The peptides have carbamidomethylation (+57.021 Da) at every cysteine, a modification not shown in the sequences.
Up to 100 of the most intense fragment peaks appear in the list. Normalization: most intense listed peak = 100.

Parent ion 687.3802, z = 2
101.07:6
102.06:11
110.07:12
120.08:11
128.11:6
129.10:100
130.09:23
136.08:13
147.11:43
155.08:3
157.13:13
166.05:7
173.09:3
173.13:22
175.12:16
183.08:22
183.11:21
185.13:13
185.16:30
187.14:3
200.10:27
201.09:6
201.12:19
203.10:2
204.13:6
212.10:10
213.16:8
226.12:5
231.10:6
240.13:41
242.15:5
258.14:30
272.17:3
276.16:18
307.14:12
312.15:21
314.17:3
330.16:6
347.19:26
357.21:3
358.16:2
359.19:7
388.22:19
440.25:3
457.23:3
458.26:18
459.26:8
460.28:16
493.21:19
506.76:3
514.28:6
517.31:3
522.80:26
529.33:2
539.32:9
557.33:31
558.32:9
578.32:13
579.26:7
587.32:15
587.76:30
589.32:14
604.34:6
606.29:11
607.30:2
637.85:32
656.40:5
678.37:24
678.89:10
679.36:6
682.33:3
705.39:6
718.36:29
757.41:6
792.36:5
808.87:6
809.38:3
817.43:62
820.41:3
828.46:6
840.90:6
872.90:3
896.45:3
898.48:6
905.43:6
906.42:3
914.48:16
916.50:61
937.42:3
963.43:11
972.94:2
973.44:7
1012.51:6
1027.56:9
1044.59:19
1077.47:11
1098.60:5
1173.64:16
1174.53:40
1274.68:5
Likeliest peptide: VTEKVVEEIAEK 0.99
Modifications: none | Chemical formula: C60H104N14O22 | Calculated mass: 1372.7450 Da | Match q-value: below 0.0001 | Protein match: Enolase-phosphatase E1 (A0A7M7Q3N3) | Protein positions: 457-468 | Taxon: Nasonia vitripennis | Precursor neutral mass: 1372.746 Da | Order not fixed by the main ion series: none
Assigned peaks:
129.10 y1-H2O
817.43 y7
916.50 y8
147.11 y1
637.85 y11++
557.33 b5
258.14 y2-H2O
718.36 y6
522.80 y9++
347.19 y3
678.37 p-H2O++
130.09 y1-NH3
183.08 internal-AE-H2O
173.13 a2
183.11 b2-H2O
312.15 b3-H2O
1044.59 y9
201.12 b2
276.16 y2
458.26 b4
914.48 b8
460.28 y4
1173.64 y10
587.32 y10++
589.32 y5
157.13 internal-IA-CO
578.32 y10-H2O++
185.13 internal-IA
102.06 Imm-E
539.32 b5-H2O
1027.56 b9
359.19 internal-TEK
201.09 internal-AE
514.28 b9++
898.48 y8-H2O
231.10 internal-TE
330.16 b3
1274.68 y11
1098.60 b10
656.40 b6
357.21 internal-EKV
440.25 b4-H2O
173.09 internal-AE-CO
457.23 internal-VVEE
314.17 internal-EIA
529.33 a5
203.10 internal-TE-CO
358.16 internal-VEE
Likely also present: AQPNGNWIGECK [z=2] - b2 200.10, y2 307.14, y4 493.21, y5 606.29, y7 906.42, y8 963.43, y9 1077.47, y10 1174.53

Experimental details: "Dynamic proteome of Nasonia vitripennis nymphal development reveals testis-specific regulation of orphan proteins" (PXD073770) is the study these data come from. Species: Nasonia vitripennis. The peptides result from digestion with trypsin. Spectrometer: Q Exactive HF.